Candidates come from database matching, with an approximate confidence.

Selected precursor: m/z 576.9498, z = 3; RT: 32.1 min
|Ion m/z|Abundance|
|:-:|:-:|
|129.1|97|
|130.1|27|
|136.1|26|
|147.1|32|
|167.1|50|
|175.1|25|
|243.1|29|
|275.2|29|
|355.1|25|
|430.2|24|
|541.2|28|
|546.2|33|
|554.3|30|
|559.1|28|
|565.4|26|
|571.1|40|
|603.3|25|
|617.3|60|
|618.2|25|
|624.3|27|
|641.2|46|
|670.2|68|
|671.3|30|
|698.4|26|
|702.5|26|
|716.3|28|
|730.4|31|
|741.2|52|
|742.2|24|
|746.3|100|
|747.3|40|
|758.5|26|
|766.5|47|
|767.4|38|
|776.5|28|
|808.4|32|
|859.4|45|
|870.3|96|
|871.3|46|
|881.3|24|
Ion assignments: 175.1 y1; 546.2 y4; 617.3 y5; 746.3 y6; 859.4 y7; 430.2 y7^2; 541.2 b4; 670.2 b5; 741.2 b6; 870.3 b7; 167.1 a1; 571.1 parent-18^3; 618.2 y5 M+1; 671.3 b5 M+1; 742.2 b6 M+1; 747.3 y6 M+1; 871.3 b7 M+1
Rank 1: H[Carbamidomethyl]QAFEAEIEANKER (moderate); or [Carbamidomethyl]-HQAFEAEIEANKER (very low)
The site of the modification is ambiguous.

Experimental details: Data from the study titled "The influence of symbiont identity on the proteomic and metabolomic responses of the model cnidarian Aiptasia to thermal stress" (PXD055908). The biological material was derived from Exaiptasia diaphana. Recorded for this sample: material: host tissue fraction (symbionts removed). Proteolysis: trypsin. Fragmentation was carried out by HCD, with Orbitrap Fusion Lumos as the instrument. Fragment tolerance: 0.5 m/z.